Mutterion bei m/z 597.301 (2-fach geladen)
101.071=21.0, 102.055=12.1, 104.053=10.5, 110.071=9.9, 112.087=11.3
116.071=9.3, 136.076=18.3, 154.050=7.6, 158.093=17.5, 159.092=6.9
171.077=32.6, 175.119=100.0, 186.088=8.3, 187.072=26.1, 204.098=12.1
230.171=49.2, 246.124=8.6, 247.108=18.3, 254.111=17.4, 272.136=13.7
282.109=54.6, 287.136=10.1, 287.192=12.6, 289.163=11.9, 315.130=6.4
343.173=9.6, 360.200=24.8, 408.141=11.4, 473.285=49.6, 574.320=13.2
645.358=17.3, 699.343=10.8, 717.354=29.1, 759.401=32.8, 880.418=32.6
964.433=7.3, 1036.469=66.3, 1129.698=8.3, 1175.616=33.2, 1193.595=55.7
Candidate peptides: {"(tmt)-GWTANMER": 0.99}
Chemical formula: C48[13C]4H81N14[15N]O15S
Order not shown by the fragments: W2-T3, M6-E7
Peak assignments:
102.06	imm E
104.05	imm M
112.09	imm R-NH3
158.09	y1-NH3
159.09	imm W
175.12	y1
230.17	whole tag
287.14	y2-NH3
287.19	b1
574.32	b3
645.36	b4
759.40	b5
1193.60	prec

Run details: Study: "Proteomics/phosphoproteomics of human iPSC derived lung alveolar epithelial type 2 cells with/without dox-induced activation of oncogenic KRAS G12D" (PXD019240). Species sampled: Homo sapiens. Conditions of this sample: strain: iPSC line with NKX2-1 GFP and SFTPC tdTomato reporters; material: iPSC-derived alveolar epithelial type 2 cells; genotype: doxycycline-inducible KRAS G12D in AAVS1; extract: whole proteome; tmt mix: doxycycline vs vehicle. The sample was digested using trypsin. Acquisition instrument: Q Exactive HF-X. These are deconvoluted peaks, so an ion of higher charge, the precursor included, can appear at its 1+ m/z.